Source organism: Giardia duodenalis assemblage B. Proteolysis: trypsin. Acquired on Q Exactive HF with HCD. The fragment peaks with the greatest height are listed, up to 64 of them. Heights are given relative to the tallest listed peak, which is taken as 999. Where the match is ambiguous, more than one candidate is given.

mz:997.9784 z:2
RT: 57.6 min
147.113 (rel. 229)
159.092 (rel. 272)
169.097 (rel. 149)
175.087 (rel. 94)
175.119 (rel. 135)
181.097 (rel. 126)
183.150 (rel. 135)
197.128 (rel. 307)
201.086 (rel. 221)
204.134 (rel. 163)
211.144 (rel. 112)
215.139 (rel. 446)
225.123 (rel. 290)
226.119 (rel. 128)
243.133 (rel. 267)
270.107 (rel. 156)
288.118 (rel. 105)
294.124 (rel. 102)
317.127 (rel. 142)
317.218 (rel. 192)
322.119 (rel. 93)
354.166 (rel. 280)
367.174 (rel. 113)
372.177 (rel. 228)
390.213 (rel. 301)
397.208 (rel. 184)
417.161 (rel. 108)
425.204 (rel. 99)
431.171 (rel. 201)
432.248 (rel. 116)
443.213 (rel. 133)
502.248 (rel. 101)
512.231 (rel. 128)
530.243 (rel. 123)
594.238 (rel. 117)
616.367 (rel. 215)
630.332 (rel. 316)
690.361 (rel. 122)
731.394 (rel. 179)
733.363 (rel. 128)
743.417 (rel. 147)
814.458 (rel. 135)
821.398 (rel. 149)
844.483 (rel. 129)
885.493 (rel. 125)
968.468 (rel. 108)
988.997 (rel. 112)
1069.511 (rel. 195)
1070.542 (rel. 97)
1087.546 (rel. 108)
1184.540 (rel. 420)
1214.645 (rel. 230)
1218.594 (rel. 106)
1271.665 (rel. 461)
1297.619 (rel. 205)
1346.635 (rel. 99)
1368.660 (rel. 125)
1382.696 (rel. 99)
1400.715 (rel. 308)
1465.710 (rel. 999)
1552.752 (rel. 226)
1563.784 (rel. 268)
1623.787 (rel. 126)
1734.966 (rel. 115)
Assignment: EIEASPAIDTFMNSVWGK
Estimated confidence: very strong
Formula: C89H135N21O29S
Error: -1.6 ppm
Share of listed intensity explained: 55%
Bonds covered: 14 of 17
Source protein: LSU ribosomal protein L14E (QR46_3672, A0A132NQN5)
Location: 76-93
Measured neutral mass: 1993.942 Da
Residues whose order the peaks leave open: E1-I2, N13-V15
Assigned peaks:
147.11  y1
204.13  y2
390.21  y3
690.36  y6
821.40  y7
968.47  y8
1069.51  y9
1184.54  y10
1297.62  y11
1368.66  y12
1465.71  y13
733.36  y13²⁺
1552.75  y14
1623.79  y15
243.13  b2
372.18  b3
443.21  b4
530.24  b5
225.12  b2-H2O
354.17  b3-H2O
425.20  b4-H2O
512.23  b5-H2O
215.14  a2
502.25  a5
169.10  internal PA
201.09  internal EA
270.11  internal EAS-H2O
288.12  internal EAS
397.21  internal PAID
159.09  imm W